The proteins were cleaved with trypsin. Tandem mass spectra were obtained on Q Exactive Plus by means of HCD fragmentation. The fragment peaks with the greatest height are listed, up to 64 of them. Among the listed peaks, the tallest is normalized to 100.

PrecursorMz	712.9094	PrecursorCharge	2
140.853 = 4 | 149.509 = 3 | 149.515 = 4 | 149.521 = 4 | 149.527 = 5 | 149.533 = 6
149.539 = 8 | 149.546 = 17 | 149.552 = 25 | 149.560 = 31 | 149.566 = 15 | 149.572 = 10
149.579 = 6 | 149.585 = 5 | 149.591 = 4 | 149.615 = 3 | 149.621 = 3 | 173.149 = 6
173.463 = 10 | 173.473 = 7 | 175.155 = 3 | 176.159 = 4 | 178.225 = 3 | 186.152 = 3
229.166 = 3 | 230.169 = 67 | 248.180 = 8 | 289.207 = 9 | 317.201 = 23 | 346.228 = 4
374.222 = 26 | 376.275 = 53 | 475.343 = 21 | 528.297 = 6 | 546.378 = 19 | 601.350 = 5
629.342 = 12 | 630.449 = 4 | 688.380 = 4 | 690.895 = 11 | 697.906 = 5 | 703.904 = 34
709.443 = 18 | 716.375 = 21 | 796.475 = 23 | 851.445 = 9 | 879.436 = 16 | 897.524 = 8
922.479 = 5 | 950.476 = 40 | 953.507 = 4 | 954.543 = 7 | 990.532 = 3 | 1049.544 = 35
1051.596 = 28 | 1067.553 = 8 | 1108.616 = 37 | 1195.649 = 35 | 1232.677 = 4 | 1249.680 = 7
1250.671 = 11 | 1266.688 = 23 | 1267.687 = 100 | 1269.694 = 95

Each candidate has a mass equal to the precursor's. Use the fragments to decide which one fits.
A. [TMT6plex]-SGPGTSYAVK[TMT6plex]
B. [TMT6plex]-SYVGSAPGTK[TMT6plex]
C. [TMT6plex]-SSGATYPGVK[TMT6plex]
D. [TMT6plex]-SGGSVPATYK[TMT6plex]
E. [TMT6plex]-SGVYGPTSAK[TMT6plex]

Option A, [TMT6plex]-SGPGTSYAVK[TMT6plex]. Count of matched b and y ions: 17 for A, 4 for B, 6 for C, 6 for D and 6 for E.

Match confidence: very strong, 99%
Identified fragments: 230.169 tag ion; 289.207 a_1; 317.201 b_1; 346.228 a_2; 374.222 b_2; 376.275 y_1; 475.343 y_2; 528.297 b_4; 546.378 y_3; 601.350 a_5; 629.342 b_5; 688.380 a_6; 703.904 prec-H2O^2; 709.443 y_4; 716.375 b_6; 796.475 y_5; 851.445 a_7; 879.436 b_7; 897.524 y_6; 922.479 a_8; 950.476 b_8; 954.543 y_7; 1049.544 b_9; 1051.596 y_8; 1108.616 y_9